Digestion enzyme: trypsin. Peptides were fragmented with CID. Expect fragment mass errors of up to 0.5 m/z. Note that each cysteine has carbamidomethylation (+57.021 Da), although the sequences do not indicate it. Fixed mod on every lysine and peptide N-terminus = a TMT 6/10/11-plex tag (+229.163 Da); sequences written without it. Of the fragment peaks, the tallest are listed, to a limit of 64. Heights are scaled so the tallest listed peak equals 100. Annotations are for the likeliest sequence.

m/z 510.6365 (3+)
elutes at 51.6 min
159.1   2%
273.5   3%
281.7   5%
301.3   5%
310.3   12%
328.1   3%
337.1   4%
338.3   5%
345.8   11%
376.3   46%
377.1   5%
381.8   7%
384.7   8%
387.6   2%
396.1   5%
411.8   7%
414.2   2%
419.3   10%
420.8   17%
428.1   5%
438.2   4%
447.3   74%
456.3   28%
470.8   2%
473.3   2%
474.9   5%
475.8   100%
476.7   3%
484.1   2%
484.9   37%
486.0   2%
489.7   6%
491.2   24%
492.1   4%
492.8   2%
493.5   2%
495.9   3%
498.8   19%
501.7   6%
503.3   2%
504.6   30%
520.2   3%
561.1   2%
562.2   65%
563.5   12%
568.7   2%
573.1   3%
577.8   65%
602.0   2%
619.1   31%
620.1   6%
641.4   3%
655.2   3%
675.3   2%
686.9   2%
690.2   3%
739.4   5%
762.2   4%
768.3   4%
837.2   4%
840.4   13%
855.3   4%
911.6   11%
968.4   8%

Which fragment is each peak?
y1 at 376.3 | y2 at 491.2 | y3 at 619.1 | y3^2 at 310.3 | y4^2 at 345.8 | b2 at 414.2 | b5 at 739.4 | b6 at 840.4 | b6^2 at 420.8 | b7 at 911.6 | b7^2 at 456.3 | b8^2 at 520.2 | b9^2 at 577.8 | b7-H2O^2 at 447.3 | precursor-H2O^3 at 504.6 | y1+i at 377.1 | y2+i at 492.1 | y3+i at 620.1

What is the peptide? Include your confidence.
1. IAPDLTAQDK (99%)